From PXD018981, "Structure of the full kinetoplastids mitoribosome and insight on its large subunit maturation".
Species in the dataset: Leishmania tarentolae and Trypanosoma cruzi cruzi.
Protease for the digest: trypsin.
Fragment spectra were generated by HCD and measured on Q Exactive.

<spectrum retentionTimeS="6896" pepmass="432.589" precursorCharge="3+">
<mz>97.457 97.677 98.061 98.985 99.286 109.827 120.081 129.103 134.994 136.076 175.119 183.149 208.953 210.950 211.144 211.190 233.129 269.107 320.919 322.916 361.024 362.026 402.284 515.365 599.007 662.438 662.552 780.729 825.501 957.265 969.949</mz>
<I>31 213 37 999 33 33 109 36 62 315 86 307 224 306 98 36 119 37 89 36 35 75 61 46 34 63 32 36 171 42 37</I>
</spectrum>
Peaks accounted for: 175.119 is y1 +R, 402.284 is y3 +VK, 515.365 is y4 +L, 662.438 is y5 +F, 825.501 is y6 +Y, 233.129 is a2, 120.081 is imm. F, 136.076 is imm. Y
Potential peptides:
  YPPIYFLVKR [low]
  YPPIYFIVKR [low]
Mass alone cannot separate the I and L versions.